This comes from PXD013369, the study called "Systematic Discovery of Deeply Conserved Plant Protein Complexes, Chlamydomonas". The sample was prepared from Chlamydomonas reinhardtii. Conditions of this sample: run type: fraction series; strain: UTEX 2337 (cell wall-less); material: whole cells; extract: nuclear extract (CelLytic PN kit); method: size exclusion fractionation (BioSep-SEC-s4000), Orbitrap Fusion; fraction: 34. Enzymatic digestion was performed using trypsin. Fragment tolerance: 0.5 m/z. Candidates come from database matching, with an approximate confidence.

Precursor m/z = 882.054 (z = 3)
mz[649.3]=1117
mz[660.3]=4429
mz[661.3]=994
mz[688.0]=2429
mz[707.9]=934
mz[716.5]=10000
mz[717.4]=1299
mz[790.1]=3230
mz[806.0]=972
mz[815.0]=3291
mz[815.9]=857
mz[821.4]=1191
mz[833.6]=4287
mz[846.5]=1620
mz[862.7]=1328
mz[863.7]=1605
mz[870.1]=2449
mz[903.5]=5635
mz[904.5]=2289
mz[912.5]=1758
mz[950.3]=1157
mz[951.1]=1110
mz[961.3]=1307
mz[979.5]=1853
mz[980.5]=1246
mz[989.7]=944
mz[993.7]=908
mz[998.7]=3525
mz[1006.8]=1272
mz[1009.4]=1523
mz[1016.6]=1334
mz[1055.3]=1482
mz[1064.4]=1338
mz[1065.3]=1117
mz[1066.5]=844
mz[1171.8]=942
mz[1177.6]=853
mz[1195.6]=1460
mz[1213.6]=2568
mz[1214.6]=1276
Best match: WSFDLGDGTSFGPNM(ox)IGWGNWQR
Probability: 99%
PTMs: oxidation on M15 | Formula: C120H162N32O35S | Monoisotopic mass: 2643.1601 Da | Explained intensity: 74% | Cleavages seen: 12 of 22 | Order taken from the database: W1-D4, G6-D7, G8-T9, P13-M15, G19-W21, Q22-R23
Ion assignments:
- 649.3: b5
- 660.3: y5
- 661.3: y5 M+1
- 688.0: y11(2+)
- 716.5: y12(2+)
- 790.1: y13(2+)
- 806.0: b15-18(2+)
- 815.0: b15(2+)
- 821.4: b7
- 833.6: y14(2+)
- 846.5: y6
- 903.5: y7
- 904.5: y7 M+1
- 912.5: y16(2+)
- 979.5: b9
- 980.5: b9 M+1
- 998.7: y18(2+)
- 1016.6: y8
- 1055.3: y19(2+)
- 1171.8: b21(2+)
- 1195.6: b11-18
- 1213.6: b11
- 1214.6: b11 M+1